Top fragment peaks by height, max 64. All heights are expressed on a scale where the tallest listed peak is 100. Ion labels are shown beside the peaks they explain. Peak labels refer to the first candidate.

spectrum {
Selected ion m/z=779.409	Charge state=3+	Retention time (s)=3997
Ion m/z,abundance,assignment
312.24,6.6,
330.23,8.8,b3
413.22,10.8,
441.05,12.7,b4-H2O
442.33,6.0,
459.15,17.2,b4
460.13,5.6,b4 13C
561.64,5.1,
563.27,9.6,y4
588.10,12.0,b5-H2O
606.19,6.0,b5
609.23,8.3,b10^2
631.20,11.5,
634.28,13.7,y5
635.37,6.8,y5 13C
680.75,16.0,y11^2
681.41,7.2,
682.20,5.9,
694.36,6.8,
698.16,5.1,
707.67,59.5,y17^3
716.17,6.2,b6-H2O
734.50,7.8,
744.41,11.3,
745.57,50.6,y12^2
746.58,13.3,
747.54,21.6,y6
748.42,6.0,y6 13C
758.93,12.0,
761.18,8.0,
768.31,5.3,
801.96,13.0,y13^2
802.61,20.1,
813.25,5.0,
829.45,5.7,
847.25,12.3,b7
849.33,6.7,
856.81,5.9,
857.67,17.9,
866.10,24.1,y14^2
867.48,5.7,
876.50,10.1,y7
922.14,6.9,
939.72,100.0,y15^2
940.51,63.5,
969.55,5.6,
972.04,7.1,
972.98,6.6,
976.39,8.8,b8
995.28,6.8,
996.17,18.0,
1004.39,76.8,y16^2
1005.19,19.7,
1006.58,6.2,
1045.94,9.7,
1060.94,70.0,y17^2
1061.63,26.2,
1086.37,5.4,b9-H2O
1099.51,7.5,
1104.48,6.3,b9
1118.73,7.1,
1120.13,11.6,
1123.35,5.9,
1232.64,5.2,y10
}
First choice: TDLEM[+15.9949]QIEQLNEELAYLK[+6.0201]K[+6.0201]
Confidence in the match: 99%
Runners-up: n/a
Modified residues: oxidation on M5, a heavy SILAC label on K18 and a heavy SILAC label on K19 | Calculated monoisotopic mass: 2335.2020 Da | Explained intensity: 60% | Bond coverage: 13 of 18 | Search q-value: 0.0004 | Protein: Keratin, type I cytoskeletal 15 (Krt15, Q61414) | Protein positions: 217-235 | Protein's organism: Mus musculus | Precursor neutral mass: 2335.205 Da

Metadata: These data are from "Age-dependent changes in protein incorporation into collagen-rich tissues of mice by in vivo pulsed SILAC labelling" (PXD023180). Sample organism: Mus musculus. The sample: treatment: pulsed SILAC heavy lysine diet. Protein cleavage by trypsin. MS2 fragmentation method: CID. Fragment tolerance: 0.5 m/z.